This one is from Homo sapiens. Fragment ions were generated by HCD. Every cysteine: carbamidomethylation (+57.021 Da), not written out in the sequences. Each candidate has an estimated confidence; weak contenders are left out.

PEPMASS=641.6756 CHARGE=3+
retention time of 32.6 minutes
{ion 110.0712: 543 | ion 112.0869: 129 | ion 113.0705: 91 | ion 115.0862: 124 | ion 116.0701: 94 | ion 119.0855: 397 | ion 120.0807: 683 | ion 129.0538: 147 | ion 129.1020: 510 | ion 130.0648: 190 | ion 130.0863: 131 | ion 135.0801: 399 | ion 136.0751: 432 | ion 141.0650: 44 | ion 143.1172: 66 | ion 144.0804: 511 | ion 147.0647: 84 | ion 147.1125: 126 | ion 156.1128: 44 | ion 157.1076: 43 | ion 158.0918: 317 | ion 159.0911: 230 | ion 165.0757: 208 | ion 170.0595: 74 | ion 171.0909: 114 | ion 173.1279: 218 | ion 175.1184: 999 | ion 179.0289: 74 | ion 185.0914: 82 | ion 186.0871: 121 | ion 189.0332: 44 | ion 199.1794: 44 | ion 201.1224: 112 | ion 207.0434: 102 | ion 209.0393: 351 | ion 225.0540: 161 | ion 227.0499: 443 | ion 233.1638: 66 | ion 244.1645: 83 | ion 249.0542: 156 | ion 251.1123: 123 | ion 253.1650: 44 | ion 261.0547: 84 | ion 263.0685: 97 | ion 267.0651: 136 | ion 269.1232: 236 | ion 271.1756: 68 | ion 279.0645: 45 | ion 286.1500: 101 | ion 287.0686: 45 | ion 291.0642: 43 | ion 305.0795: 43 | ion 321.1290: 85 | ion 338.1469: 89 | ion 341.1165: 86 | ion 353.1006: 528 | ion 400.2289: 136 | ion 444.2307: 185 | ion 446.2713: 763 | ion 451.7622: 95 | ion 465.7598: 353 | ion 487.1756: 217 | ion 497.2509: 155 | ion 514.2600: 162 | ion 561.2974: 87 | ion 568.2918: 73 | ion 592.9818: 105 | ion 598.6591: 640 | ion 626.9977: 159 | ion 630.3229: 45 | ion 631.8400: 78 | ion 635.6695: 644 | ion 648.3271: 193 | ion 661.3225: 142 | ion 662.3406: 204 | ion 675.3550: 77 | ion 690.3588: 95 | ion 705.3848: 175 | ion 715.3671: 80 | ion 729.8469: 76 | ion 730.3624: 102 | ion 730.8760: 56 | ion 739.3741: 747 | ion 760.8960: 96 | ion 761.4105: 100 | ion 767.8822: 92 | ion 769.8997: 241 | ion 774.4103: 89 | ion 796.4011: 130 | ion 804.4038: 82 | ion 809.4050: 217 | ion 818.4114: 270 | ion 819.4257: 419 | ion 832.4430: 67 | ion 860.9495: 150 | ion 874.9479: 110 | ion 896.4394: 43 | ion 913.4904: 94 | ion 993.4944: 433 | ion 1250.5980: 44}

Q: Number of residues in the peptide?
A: Number of residues: 16.

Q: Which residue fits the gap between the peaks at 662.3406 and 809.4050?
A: Observed 147.0644, residue mass 147.0684, matched to phenylalanine (F).

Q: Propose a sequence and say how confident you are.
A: ERVEFLRPSFTDGTIR (0.99)

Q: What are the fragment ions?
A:
mz,ion
112.0869,R-NH3 immonium
120.0807,F immonium
157.1076,y1-H2O
158.0918,y1-NH3
175.1184,y1
185.0914,int. PS
269.1232,b2-NH3
271.1756,y2-NH3
286.1500,b2
446.2713,y4
465.7598,b7(2+)
497.2509,y9(2+)
514.2600,b4
561.2974,y5
598.6591,y15(3+)
631.8400,y11(2+)
635.6695,prec-H2O(3+)
661.3225,b5
662.3406,y6
705.3848,y12(2+)
730.3624,b12-H2O(2+)
739.3741,b12(2+)
760.8960,y13-H2O(2+)
767.8822,b13(2+)
769.8997,y13(2+)
774.4103,b6
809.4050,y7
818.4114,b14(2+)
819.4257,y14(2+)
874.9479,b15(2+)
896.4394,y8
913.4904,b7-NH3
993.4944,y9